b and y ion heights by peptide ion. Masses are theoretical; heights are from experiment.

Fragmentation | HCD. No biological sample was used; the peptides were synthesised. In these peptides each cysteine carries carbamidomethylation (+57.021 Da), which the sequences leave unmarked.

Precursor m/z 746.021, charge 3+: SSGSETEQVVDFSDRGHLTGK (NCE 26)
175.071 (31.0%) = b2; 204.134 (2.0%) = y2; 232.093 (7.0%) = b3; 305.182 (7.0%) = y3; 319.125 (10.0%) = b4;
384.727 (3.0%) = y7^2; 418.266 (2.0%) = y4; 448.167 (9.0%) = b5; 485.757 (1.0%) = y9^2; 549.215 (4.0%) = b6;
559.291 (13.0%) = y10^2; 616.805 (15.0%) = y11^2; 666.339 (22.0%) = y12^2; 678.258 (3.0%) = b7; 715.873 (25.0%) = y13^2;
768.448 (5.0%) = y7; 779.902 (36.0%) = y14^2; 806.316 (1.0%) = b8; 844.424 (48.0%) = y15^2; 894.947 (100.0%) = y16^2;
905.385 (3.0%) = b9; 959.469 (44.0%) = y17^2; 1002.985 (28.0%) = y18^2; 1004.453 (6.0%) = b10; 1031.495 (84.0%) = y19^2;
1075.011 (7.0%) = y20^2; 1117.575 (5.0%) = y10; 1331.670 (3.0%) = y12

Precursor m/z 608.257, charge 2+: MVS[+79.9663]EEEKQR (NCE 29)
175.119 (52.0%) = y1; 231.116 (84.0%) = b2; 303.178 (54.0%) = y2; 409.704 (18.0%) = y6^2; 431.272 (62.0%) = y3;
493.203 (52.0%) = y7^2; 560.315 (89.0%) = y4; 689.358 (99.0%) = y5; 818.400 (100.0%) = y6; 985.399 (94.0%) = y7

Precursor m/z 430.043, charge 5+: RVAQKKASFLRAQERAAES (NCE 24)
106.050 (100.0%) = y1; 256.177 (3.2%) = b2; 327.214 (6.5%) = b3; 339.538 (3.2%) = b9^3; 356.235 (16.1%) = b6^2;
391.753 (6.5%) = b7^2; 435.269 (3.2%) = b8^2; 455.272 (6.5%) = b4; 508.804 (3.2%) = b9^2; 509.257 (9.7%) = y9^2;
538.646 (3.2%) = b14^3; 564.644 (6.5%) = y15^3; 565.799 (22.6%) = y10^2; 583.367 (12.9%) = b5; 639.333 (3.2%) = y11^2

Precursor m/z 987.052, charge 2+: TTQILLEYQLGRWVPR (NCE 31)
175.119 (24.5%) = y1; 203.103 (3.8%) = b2; 272.172 (64.2%) = y2; 331.161 (47.2%) = b3; 371.240 (17.0%) = y3;
444.245 (56.6%) = b4; 557.329 (50.9%) = b5; 587.828 (100.0%) = y9^2; 670.413 (7.6%) = b6; 708.891 (26.4%) = y11^2;
765.433 (15.1%) = y12^2; 799.456 (9.4%) = b7; 821.975 (18.9%) = y13^2; 883.526 (7.6%) = y7; 886.004 (26.4%) = y14^2;
936.528 (22.6%) = y15^2; 962.519 (11.3%) = b8; 1011.585 (7.6%) = y8; 1174.648 (17.0%) = y9; 1203.662 (5.7%) = b10;
1303.691 (11.3%) = y10; 1416.785 (30.2%) = b12; 1529.859 (11.3%) = y12; 1602.864 (9.4%) = b13; 1701.932 (37.7%) = b14;
1798.985 (5.7%) = b15

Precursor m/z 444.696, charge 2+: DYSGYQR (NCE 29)
175.119 (7.0%) = y1; 279.098 (10.0%) = b2; 303.178 (4.0%) = y2; 466.241 (6.0%) = y3; 523.262 (28.0%) = y4;
610.294 (100.0%) = y5

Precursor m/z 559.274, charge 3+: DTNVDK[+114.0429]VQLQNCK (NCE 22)
147.113 (4.0%) = y1; 217.082 (30.0%) = b2; 275.126 (2.0%) = y4^2; 307.143 (4.0%) = y2; 331.125 (20.0%) = b3;
331.668 (7.0%) = y5^2; 394.183 (2.0%) = b6^2; 395.697 (14.0%) = y6^2; 421.186 (19.0%) = y3; 430.193 (16.0%) = b4;
443.717 (8.0%) = b7^2; 445.232 (6.0%) = y7^2; 507.746 (10.0%) = b8^2; 545.220 (4.0%) = b5; 549.245 (36.0%) = y4;
564.288 (7.0%) = b9^2; 566.301 (9.0%) = y8^2; 623.814 (84.0%) = y9^2; 662.329 (55.0%) = y5; 673.348 (44.0%) = y10^2;
685.339 (2.0%) = b11^2; 730.370 (100.0%) = y11^2; 765.354 (4.0%) = b12^2; 780.894 (3.0%) = y12^2; 787.358 (12.0%) = b6;
790.388 (38.0%) = y6; 886.427 (11.0%) = b7; 889.456 (11.0%) = y7; 1014.485 (8.0%) = b8; 1246.621 (2.0%) = y9

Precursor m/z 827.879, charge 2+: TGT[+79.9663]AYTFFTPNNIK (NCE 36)
147.113 (11.0%) = y1; 159.076 (11.0%) = b2; 260.197 (8.0%) = y2; 340.090 (10.0%) = b3; 374.240 (10.0%) = y3;
488.283 (9.0%) = y4; 585.336 (100.0%) = y5; 686.383 (31.0%) = y6; 833.452 (22.0%) = y7; 980.520 (25.0%) = y8;
1081.568 (34.0%) = y9; 1244.631 (9.0%) = y10

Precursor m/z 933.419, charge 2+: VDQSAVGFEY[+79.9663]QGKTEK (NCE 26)
343.161 (2.0%) = b3; 377.203 (2.0%) = y3; 501.230 (4.0%) = b5; 562.320 (1.0%) = y5; 600.299 (3.0%) = b6;
683.308 (2.0%) = y11^2; 718.826 (1.0%) = y12^2; 762.343 (3.0%) = y13^2; 826.372 (3.0%) = y14^2; 883.885 (2.0%) = y15^2;
933.431 (100.0%) = b9; 1062.450 (3.0%) = y8; 1209.519 (3.0%) = y9; 1266.540 (17.0%) = y10; 1365.609 (6.0%) = y11;
1436.646 (2.0%) = y12

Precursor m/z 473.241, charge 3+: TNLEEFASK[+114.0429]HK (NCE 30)
147.113 (19.0%) = y1; 216.098 (99.0%) = b2; 307.174 (11.0%) = y4^2; 329.182 (8.0%) = b3; 342.693 (19.0%) = y5^2;
416.227 (44.0%) = y6^2; 458.225 (3.0%) = b4; 480.749 (59.0%) = y7^2; 526.310 (21.0%) = y3; 545.270 (73.0%) = y8^2;
587.267 (2.0%) = b5; 601.812 (100.0%) = y9^2; 613.342 (83.0%) = y4; 658.833 (30.0%) = y10^2; 684.379 (89.0%) = y5;
831.447 (64.0%) = y6; 960.490 (53.0%) = y7; 1089.532 (21.0%) = y8